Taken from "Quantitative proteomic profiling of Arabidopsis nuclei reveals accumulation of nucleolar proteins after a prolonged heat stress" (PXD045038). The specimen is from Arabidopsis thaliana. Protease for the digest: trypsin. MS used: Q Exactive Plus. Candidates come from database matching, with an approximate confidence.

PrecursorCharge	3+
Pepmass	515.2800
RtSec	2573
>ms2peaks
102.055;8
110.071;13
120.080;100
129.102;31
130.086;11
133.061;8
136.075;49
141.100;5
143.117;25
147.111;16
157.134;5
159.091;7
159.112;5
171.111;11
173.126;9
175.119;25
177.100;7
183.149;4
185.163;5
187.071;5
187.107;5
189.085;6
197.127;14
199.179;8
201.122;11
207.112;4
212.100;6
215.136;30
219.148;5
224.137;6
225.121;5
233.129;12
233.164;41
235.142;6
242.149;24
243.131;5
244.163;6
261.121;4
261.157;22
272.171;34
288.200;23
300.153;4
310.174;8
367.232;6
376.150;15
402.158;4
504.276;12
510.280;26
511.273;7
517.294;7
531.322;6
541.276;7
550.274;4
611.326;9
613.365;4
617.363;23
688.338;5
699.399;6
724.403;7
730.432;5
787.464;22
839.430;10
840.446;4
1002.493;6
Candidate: LFLAPYDLTPTHR
Confidence in the match: confident
Mods: none
Calculated monoisotopic mass: 1542.8195 Da
Precursor error: -0.8 ppm
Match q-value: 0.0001
Observed mass: 1542.818 Da
Order not fixed by the main ion series: L1-F2, L3-A4, T11-H12
Labelled peaks: 110.071 (imm. H) | 120.080 (imm. F) | 136.075 (imm. Y) | 175.119 (y1) | 207.112 (y3^2) | 233.164 (a2) | 261.157 (b2) | 300.153 (int TPT) | 376.150 (int PYD) | 510.280 (y4) | 541.276 (y9-H2O^2) | 550.274 (y9^2) | 611.326 (y5) | 724.403 (y6) | 839.430 (y7) | 1002.493 (y8)